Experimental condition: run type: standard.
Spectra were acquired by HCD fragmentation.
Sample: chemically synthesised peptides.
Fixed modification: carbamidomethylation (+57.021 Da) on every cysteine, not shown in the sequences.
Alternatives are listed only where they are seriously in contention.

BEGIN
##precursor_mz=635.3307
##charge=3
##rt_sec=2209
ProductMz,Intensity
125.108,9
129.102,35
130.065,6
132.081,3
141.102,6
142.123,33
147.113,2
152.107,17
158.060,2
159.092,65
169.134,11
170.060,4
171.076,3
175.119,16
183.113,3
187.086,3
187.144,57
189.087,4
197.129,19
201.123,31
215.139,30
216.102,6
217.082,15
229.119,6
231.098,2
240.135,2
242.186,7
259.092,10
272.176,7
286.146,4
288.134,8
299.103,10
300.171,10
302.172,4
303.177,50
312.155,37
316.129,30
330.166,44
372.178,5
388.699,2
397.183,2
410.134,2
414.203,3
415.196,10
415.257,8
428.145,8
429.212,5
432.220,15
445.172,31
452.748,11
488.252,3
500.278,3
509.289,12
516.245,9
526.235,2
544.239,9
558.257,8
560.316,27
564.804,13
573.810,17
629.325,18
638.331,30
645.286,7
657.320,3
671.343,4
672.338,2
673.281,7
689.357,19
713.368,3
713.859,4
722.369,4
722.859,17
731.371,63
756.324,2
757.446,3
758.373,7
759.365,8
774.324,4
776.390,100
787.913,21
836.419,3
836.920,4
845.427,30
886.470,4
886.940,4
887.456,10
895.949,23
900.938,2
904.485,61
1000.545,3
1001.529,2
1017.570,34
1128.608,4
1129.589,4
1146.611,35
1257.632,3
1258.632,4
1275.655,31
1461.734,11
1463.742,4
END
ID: LTDIWEELKSEKEQR 99%
Explained intensity: 83%
Bonds covered: 14 of 14
Neutral mass: 1902.970 Da
Peak annotations: Imm-W 159.092; y1+ 175.119; a2+ 187.144; TD-CO internal 189.087; b2-H2O+ 197.129; DI-CO internal 201.123; b2+ 215.139; TD internal 217.082; DI internal 229.119; EE-CO internal 231.098; LK internal 242.186; EE internal 259.092; IW-CO internal 272.176; WE-CO internal 288.134; IW internal 300.171; a3+ 302.172; y2+ 303.177; b3-H2O+ 312.155; WE internal 316.129; b3+ 330.166; EEL internal 372.178; y6++ 388.699; y3-NH3+ 415.196; IWE internal 429.212; y3+ 432.220; WEE internal 445.172; y7++ 452.748; y8-H2O++ 500.278; y8++ 509.289; TDIW internal 516.245; DIWE internal 544.239; IWEE internal 558.257; y4+ 560.316; b9++ 564.804; y9++ 573.810; b5+ 629.325; y10++ 638.331; y5-H2O+ 671.343; y5-NH3+ 672.338; y5+ 689.357; y11-H2O++ 722.369; y11-NH3++ 722.859; y11++ 731.371; b6+ 758.373; y6-NH3+ 759.365; y6+ 776.390; y12++ 787.913; y13-H2O++ 836.419; y13-NH3++ 836.920; y13++ 845.427; y7-H2O+ 886.470; y14-H2O++ 886.940; y7-NH3+ 887.456; y14++ 895.949; y7+ 904.485; y8-NH3+ 1000.545; y8+ 1017.570; y9-NH3+ 1129.589; y9+ 1146.611; y10-NH3+ 1258.632; y10+ 1275.655; y11+ 1461.734